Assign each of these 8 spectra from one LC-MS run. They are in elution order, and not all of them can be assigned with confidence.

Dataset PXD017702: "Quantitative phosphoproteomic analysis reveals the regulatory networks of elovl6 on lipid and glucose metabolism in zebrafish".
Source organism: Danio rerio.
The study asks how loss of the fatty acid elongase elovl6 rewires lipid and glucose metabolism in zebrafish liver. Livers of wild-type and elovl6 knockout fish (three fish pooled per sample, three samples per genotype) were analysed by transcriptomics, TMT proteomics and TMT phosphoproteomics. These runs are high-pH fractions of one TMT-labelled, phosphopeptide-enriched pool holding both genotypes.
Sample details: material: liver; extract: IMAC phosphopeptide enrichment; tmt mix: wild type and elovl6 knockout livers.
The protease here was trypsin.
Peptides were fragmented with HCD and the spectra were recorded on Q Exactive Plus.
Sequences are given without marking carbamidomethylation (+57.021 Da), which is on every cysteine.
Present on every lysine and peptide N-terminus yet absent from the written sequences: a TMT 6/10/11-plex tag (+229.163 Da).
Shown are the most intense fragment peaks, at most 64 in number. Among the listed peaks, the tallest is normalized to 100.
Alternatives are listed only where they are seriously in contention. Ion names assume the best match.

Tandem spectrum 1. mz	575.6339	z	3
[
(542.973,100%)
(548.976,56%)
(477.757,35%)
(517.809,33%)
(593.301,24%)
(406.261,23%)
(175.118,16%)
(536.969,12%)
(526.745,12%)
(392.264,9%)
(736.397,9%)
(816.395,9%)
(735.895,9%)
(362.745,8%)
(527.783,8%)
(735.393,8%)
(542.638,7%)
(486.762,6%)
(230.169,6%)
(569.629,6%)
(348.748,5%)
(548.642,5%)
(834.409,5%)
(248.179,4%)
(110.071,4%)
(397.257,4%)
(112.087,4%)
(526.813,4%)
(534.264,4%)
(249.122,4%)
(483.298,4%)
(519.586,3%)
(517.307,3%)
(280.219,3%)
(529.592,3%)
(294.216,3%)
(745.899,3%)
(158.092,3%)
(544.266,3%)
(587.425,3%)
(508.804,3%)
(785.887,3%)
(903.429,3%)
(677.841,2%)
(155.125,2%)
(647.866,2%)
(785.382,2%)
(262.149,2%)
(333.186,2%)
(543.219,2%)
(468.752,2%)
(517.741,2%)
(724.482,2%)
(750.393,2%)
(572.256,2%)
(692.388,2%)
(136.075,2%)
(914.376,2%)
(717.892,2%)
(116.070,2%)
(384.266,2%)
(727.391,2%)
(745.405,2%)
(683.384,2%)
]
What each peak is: {"y1+ +R": 175.118, "y2+ +S": 262.149, "y3+ +A": 333.186, "y5+ +PY": 593.301, "y8+ +PGS[Phospho]": 914.376, "b1+ +K": 587.425, "b1++": 294.216, "b2+ +H": 724.482, "b2++": 362.745, "b3++ +S": 406.261, "b5++ +PG": 483.298, "y1-NH3+": 158.092, "y8-H3PO4+": 816.395, "y9-H3PO4+": 903.429, "b3-H2O++": 397.257, "b6-H3PO4++": 517.809, "b8-H3PO4++": 647.866, "b9-H3PO4++": 683.384, "precursor-H3PO4+++": 542.973, "precursor-H2O+++": 569.629, "immonium H": 110.071, "immonium R-NH3": 112.087, "immonium Y": 136.075, "cleaved tag": 230.169}
Call: KHSPGS[Phospho]PYASR
Reliability: very strong
Taxon: Danio rerio

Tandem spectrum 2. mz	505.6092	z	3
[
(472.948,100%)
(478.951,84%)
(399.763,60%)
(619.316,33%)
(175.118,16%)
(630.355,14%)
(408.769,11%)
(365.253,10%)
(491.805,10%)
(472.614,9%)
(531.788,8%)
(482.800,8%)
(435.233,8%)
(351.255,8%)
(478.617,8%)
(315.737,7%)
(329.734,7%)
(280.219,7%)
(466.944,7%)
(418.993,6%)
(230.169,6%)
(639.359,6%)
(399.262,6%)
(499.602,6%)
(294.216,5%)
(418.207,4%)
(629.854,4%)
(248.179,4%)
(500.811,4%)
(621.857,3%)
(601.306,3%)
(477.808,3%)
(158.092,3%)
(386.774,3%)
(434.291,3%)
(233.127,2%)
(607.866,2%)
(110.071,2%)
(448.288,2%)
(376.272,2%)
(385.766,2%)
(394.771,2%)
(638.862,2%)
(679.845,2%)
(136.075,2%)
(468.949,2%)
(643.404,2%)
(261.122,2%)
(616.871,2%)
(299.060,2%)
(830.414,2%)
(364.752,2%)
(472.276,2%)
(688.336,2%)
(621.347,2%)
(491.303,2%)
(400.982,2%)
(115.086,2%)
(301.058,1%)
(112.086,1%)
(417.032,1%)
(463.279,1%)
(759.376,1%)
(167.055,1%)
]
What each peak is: {"y1+ +R": 175.118, "y3+ +PY": 435.233, "y5+ +PS": 619.316, "b1++ +K": 294.216, "b2++ +A": 329.734, "b3++ +A": 365.253, "y1-NH3+": 158.092, "y3-NH3+": 418.207, "y5-H2O+": 601.306, "y6-H3PO4+": 688.336, "y7-H3PO4+": 759.376, "y8-H3PO4+": 830.414, "b4-H3PO4++": 399.763, "b5-H3PO4++": 448.288, "b6-H3PO4++": 491.805, "b6-H2O++": 531.788, "b8-H3PO4++": 621.857, "precursor-H3PO4+++": 472.948, "precursor-H2O+++": 499.602, "internal PY-CO": 233.127, "internal PY": 261.122, "immonium R-NH3": 112.086, "immonium Y": 136.075, "cleaved tag": 230.169}
Call: KAAS[Phospho]PSPYR
Reliability: very strong
Taxon: Danio rerio

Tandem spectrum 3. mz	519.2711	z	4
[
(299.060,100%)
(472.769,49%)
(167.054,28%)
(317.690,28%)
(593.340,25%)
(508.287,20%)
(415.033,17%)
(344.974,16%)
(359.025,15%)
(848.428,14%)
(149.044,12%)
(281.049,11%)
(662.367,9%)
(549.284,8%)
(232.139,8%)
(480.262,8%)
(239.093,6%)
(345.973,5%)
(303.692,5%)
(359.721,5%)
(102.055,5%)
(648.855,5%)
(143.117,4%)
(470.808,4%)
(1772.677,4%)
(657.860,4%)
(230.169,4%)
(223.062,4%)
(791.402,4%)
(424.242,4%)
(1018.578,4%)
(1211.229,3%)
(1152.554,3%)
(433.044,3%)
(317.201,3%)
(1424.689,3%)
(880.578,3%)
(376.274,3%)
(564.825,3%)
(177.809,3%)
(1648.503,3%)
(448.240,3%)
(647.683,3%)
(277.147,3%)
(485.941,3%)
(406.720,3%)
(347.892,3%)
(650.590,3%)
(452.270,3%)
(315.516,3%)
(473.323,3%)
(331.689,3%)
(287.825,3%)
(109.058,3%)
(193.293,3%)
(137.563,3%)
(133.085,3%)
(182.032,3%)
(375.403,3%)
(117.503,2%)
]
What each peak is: {"y2+ +GR": 232.139, "y4++ +KE": 359.721, "y5++ +E": 424.242, "y6++ +P": 472.769, "y6+++": 315.516, "y7++ +A": 508.287, "y8++ +L": 564.825, "y9++ +G": 593.340, "y10++ +E": 657.860, "b1+ +S": 317.201, "b2+ +Y": 480.262, "y10-H2O++": 648.855, "b3-H3PO4+": 549.284, "b4-H3PO4+": 662.367, "b5-H3PO4+": 791.402, "b6-H3PO4+": 848.428, "a2+": 452.270, "immonium E": 102.055, "cleaved tag": 230.169}
Call: SYS[Phospho]LEGLAPEKEGR
Reliability: very strong
Taxon: Danio rerio

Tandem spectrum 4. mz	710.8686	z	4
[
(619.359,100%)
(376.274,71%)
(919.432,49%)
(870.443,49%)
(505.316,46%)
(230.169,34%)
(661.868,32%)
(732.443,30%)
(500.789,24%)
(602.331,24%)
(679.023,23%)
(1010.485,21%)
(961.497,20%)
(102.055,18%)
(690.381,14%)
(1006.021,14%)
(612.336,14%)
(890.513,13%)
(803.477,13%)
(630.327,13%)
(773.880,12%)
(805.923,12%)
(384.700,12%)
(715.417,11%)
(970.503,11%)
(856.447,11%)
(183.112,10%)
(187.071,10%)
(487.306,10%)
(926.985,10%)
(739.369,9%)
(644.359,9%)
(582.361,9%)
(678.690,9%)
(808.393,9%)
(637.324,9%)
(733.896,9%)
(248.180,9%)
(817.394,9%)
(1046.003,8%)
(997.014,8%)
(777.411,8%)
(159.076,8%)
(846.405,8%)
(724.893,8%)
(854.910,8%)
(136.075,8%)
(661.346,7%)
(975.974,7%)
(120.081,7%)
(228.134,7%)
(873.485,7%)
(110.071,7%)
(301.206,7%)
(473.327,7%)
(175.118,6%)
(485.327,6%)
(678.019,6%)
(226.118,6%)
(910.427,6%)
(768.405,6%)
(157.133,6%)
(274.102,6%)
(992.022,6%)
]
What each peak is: {"y1+ +K": 376.274, "y2+ +E": 505.316, "y3+ +N": 619.359, "y4+ +L": 732.443, "y5+ +A": 803.477, "y6+ +S": 890.513, "b1+ +A": 301.206, "b3+ +AL": 485.327, "b9++": 500.789, "b14++": 739.369, "b17++ +SSG": 854.910, "b18++ +E": 919.432, "b19++ +L": 975.974, "y2-H2O+": 487.306, "y3-NH3+": 602.331, "y4-NH3+": 715.417, "y6-NH3+": 873.485, "b12-H3PO4++": 612.336, "b13-H3PO4++": 661.868, "b14-H3PO4++": 690.381, "b15-H3PO4++": 733.896, "b15-H2O++": 773.880, "b16-H3PO4++": 777.411, "b16-H2O++": 817.394, "b17-H3PO4++": 805.923, "b17-NH3++": 846.405, "b18-H3PO4++": 870.443, "b18-H2O++": 910.427, "b19-H3PO4++": 926.985, "b20-H3PO4++": 970.503, "b20-H2O++": 1010.485, "b21-H3PO4++": 1006.021, "b21-H2O++": 1046.003, "internal GT": 159.076, "internal GE": 187.071, "internal LN": 228.134, "internal SGE": 274.102, "immonium E": 102.055, "cleaved tag": 230.169}
Call: AALGTGSGRPGS[Phospho]VGSSGELSALNEK
Reliability: moderate
Alternative assignments: AALGT[Phospho]GSGRPGSVGSSGELSALNEK - very weak; AALGTGS[Phospho]GRPGSVGSSGELSALNEK - very weak
Taxon: Danio rerio

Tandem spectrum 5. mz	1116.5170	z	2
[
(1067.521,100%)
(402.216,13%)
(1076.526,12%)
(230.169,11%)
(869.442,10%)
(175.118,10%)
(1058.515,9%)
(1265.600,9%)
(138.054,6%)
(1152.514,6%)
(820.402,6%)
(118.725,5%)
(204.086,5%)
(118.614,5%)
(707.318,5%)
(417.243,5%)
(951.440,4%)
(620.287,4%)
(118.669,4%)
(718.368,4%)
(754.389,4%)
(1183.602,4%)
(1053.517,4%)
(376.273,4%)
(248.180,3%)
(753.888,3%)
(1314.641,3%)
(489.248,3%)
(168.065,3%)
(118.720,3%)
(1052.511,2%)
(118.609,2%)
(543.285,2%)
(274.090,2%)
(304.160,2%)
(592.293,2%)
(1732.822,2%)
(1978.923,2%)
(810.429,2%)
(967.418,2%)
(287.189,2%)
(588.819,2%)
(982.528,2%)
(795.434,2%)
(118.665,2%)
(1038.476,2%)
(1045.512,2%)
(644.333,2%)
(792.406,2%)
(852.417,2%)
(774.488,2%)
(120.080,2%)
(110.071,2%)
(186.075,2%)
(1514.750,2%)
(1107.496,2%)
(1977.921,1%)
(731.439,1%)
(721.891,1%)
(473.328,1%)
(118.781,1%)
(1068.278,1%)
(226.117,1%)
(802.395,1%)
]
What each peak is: {"y1+ +R": 175.118, "y2+ +E": 304.160, "y3+ +L": 417.243, "y8+": 967.418, "b1+ +G": 287.189, "b2+ +D": 402.216, "b3+ +S": 489.248, "b4+ +M": 620.287, "b5+ +S": 707.318, "b6+ +I": 820.402, "b7+ +M": 951.440, "b8+ +S": 1038.476, "b9+ +N": 1152.514, "b10+ +L": 1265.600, "y5-H3PO4+": 543.285, "y6-H3PO4+": 644.333, "y8-H3PO4+": 869.442, "y9-H3PO4+": 982.528, "y11-H3PO4+": 1183.602, "y12-H3PO4+": 1314.641, "y14-H3PO4+": 1514.750, "y16-H3PO4+": 1732.822, "b6-H2O+": 802.395, "a4+": 592.293, "a6+": 792.406, "precursor-H3PO4++": 1067.521, "precursor-H2O++": 1107.496, "internal PQ": 226.117, "cleaved tag": 230.169}
Call: GDSMSIMSNLPQTGS[Phospho]LER
Reliability: strong
Alternative assignments: GDSMSIMSNLPQT[Phospho]GSLER - very weak
Taxon: Danio rerio

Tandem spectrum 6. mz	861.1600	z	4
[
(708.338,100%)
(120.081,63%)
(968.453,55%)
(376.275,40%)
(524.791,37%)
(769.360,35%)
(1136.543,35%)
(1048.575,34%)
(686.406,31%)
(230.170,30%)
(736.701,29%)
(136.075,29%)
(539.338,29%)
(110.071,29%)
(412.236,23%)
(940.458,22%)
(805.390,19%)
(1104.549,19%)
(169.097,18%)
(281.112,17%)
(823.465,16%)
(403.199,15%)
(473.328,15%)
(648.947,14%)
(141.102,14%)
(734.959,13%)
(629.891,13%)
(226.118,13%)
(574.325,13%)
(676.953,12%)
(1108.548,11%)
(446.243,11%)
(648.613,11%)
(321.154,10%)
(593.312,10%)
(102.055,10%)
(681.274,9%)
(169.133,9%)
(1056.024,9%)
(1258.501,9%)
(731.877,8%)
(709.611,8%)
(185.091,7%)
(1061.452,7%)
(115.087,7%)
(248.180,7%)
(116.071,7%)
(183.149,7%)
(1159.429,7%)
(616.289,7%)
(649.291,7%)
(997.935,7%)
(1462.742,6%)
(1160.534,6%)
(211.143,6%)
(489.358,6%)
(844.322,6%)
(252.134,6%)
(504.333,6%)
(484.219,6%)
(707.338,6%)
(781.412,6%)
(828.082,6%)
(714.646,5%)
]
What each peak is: {"y1+ +K": 376.275, "y2+ +Y": 539.338, "y3+ +F": 686.406, "y4+ +H": 823.465, "y4++": 412.236, "y6+ +PQ": 1048.575, "y6++": 524.791, "y7++ +V": 574.325, "y10+ +GEE": 1462.742, "y10++": 731.877, "y11++ +V": 781.412, "y17+++": 769.360, "b2+ +SE": 446.243, "b3+ +F": 593.312, "b4+ +D": 708.338, "b5+ +P": 805.390, "b6+ +Y": 968.453, "b8+ +PA": 1136.543, "y16-H3PO4++": 1056.024, "y17-H3PO4++": 1104.549, "a6+": 940.458, "a8+": 1108.548, "internal PA-CO": 141.102, "internal PA": 169.097, "internal PQ": 226.118, "internal PPG": 252.134, "immonium E": 102.055, "immonium H": 110.071, "immonium F": 120.081, "immonium Y": 136.075, "cleaved tag": 230.170}
Call: SEFDPYPAPPGS[Phospho]YYVGEEVPQHFYK
Reliability: very strong
Taxon: Danio rerio

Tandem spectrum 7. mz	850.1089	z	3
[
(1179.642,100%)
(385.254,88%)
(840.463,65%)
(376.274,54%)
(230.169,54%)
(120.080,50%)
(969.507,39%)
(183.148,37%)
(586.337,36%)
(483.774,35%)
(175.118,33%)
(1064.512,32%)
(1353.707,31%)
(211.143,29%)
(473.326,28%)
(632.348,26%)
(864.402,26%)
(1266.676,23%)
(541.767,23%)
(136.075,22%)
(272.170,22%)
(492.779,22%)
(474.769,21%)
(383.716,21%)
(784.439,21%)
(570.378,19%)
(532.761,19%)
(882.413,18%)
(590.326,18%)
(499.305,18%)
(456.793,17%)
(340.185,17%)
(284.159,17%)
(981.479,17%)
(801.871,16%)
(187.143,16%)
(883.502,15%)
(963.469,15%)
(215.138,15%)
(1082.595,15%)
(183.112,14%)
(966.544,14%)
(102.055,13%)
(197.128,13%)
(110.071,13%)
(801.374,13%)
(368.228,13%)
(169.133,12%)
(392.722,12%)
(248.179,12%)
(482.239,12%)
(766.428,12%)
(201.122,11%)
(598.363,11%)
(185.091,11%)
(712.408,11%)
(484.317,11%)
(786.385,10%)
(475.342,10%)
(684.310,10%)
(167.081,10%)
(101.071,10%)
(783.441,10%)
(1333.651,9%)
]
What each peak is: {"y1+ +R": 175.118, "y3+ +PI": 385.254, "y4+ +V": 484.317, "y5+ +N": 598.363, "y6+ +N": 712.408, "y7+ +A": 783.441, "y8+ +G": 840.463, "y9+ +E": 969.507, "y10+ +L": 1082.595, "y11+ +P": 1179.642, "y11++": 590.326, "y12+ +S": 1266.676, "y13+ +S": 1353.707, "b4+": 684.310, "b6+ +PT": 882.413, "b7+ +V": 981.479, "y3-NH3+": 368.228, "y7-NH3++": 383.716, "b3-H3PO4+": 499.305, "b4-H3PO4+": 586.337, "b6-H2O+": 864.402, "b7-H3PO4+": 883.502, "b7-H2O+": 963.469, "b8-H2O+": 1064.512, "internal SP-H2O": 167.081, "internal VP-CO": 169.133, "internal TV-H2O": 183.112, "internal PL-CO": 183.148, "internal SP": 185.091, "internal TL-CO": 187.143, "internal VP": 197.128, "internal TV": 201.122, "internal PL": 211.143, "internal TL": 215.138, "internal PLE": 340.185, "immonium E": 102.055, "cleaved tag": 230.169}
Call: SLS[Phospho]SPTVTLSSPLEGANNVPIR
Reliability: weak
Alternative assignments: SLSS[Phospho]PTVTLSSPLEGANNVPIR - very weak; S[Phospho]LSSPTVTLSSPLEGANNVPIR - very weak
Taxon: Danio rerio

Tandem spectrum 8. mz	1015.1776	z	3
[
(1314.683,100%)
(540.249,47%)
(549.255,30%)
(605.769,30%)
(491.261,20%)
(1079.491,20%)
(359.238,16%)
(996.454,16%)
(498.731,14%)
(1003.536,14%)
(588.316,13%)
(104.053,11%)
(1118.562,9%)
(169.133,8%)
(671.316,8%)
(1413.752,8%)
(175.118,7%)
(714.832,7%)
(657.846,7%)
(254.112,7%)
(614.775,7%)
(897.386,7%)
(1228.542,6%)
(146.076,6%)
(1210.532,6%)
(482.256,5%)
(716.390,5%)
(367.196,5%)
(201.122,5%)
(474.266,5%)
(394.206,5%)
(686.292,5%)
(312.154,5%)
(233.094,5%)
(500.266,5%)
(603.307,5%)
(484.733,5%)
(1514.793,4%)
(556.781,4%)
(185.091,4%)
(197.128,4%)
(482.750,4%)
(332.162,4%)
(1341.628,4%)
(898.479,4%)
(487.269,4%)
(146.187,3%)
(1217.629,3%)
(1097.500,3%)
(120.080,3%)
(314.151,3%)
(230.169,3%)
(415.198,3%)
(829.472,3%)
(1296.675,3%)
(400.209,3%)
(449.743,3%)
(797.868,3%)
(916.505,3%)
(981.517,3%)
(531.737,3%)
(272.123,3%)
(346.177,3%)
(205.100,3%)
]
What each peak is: {"y1+ +R": 175.118, "y3+ +AI": 359.238, "y4+ +D": 474.266, "y5+ +E": 603.307, "y6+ +I": 716.390, "y7+ +L": 829.472, "y8+ +S": 916.505, "y9+ +S": 1003.536, "y10+ +D": 1118.562, "y11+ +V": 1217.629, "y12+ +P": 1314.683, "y12++": 657.846, "y13+ +V": 1413.752, "y14+ +T": 1514.793, "b4+": 686.292, "b6+ +PN": 897.386, "b7+ +V": 996.454, "b8+ +T": 1097.500, "b9+ +M": 1228.542, "b10+ +L": 1341.628, "y12-H2O+": 1296.675, "b3-H2O+": 487.269, "b4-H3PO4+": 588.316, "b7-H3PO4+": 898.479, "b8-H2O+": 1079.491, "b9-H2O+": 1210.532, "internal VP-CO": 169.133, "internal VP": 197.128, "internal VT": 201.122, "internal TM-CO": 205.100, "internal TM": 233.094, "internal PVD": 312.154, "internal VTM-H2O": 314.151, "internal VTM": 332.162, "internal TML": 346.177, "immonium M": 104.053, "cleaved tag": 230.169}
Call: STST[Phospho]PNVTMLSTTVPVDSSLIEDAIR
Reliability: weak
Alternative assignments: STS[Phospho]TPNVTMLSTTVPVDSSLIEDAIR - very weak; S[Phospho]TSTPNVTMLSTTVPVDSSLIEDAIR - very weak; ST[Phospho]STPNVTMLSTTVPVDSSLIEDAIR - very weak
Taxon: Danio rerio